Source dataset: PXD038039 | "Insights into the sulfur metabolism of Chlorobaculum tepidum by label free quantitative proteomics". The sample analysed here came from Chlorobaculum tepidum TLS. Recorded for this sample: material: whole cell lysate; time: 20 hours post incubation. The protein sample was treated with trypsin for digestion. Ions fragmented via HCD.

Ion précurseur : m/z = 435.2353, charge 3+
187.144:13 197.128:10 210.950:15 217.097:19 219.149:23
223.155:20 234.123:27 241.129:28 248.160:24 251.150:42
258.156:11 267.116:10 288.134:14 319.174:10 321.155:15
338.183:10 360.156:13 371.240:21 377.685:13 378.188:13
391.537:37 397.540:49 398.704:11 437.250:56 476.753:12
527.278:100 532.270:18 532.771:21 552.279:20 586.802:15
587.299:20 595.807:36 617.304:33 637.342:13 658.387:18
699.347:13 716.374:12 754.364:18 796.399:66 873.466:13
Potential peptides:
* LHTRPFDVYR 99%
Calculated mass: 1302.6833 Da
Precursor error: +0.6 ppm
Intensity explained: 55%
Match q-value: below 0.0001
Protein match: Anthranilate synthase component 1 (trpE, Q8KCH3)
Residues: 263-272
Protein's organism: Chlorobaculum tepidum
Measured neutral mass: 1302.684 Da
Matched peaks:
187.144:13 [?] 197.128:10 [?] 210.950:15 [?] 217.097:19 [?] 219.149:23 [?]
223.155:20 [a2] 234.123:27 [?] 241.129:28 [?] 248.160:24 [?] 251.150:42 [b2]
258.156:11 [int. TR] 267.116:10 [?] 288.134:14 [?] 319.174:10 [?] 321.155:15 [y2-NH3]
338.183:10 [y2] 360.156:13 [int. PFD] 371.240:21 [?] 377.685:13 [?] 378.188:13 [?]
391.537:37 [?] 397.540:49 [y9(3+)] 398.704:11 [y6(2+)] 437.250:56 [y3] 476.753:12 [y7(2+)]
527.278:100 [y8(2+)] 532.270:18 [?] 532.771:21 [?] 552.279:20 [y4] 586.802:15 [y9-H2O(2+)]
587.299:20 [y9-NH3(2+)] 595.807:36 [y9(2+)] 617.304:33 [?] 637.342:13 [?] 658.387:18 [?]
699.347:13 [y5] 716.374:12 [?] 754.364:18 [?] 796.399:66 [y6] 873.466:13 [?]